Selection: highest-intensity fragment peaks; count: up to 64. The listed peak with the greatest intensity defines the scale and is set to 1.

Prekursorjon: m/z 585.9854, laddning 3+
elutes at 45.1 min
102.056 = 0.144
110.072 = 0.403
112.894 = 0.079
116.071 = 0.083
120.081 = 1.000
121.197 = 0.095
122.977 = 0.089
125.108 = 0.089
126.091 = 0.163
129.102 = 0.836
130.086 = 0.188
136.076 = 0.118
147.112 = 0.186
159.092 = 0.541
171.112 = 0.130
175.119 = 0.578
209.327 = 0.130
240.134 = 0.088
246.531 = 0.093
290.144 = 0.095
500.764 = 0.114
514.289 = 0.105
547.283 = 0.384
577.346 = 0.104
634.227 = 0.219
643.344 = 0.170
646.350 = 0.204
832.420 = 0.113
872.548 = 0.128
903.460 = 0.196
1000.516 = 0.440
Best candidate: KGAGSLELPAWVKEDR [0.99]
Modifications: none
Chemical formula: C78H126N22O24
Calculated mass: 1754.9315 Da
Mass error: +1.6 ppm
Bond coverage: 9 of 15
Source protein: Paralemmin-3 (PALM3, A6NDB9)
Position in protein: 256-271
Protein's organism: Homo sapiens
Observed mass: 1754.934 Da
Interpreted peaks: 120.08 b3-H2O 2+, 175.12 y1, 159.09 W immonium, 1000.52 y8, 547.28 y4, 646.35 y5, 903.46 y7, 643.34 b7, 102.06 E immonium, 500.76 y8 2+, 832.42 y6, 514.29 b6, 290.14 y2, 240.13 b3-NH3

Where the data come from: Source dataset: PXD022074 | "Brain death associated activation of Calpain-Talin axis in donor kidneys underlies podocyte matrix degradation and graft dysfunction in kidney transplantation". Biological source: Homo sapiens. Recorded for this sample: run type: fraction series; material: kidney cortex biopsy, pooled; fraction: gel slice 07. Protease used: trypsin. Run on Q Exactive HF.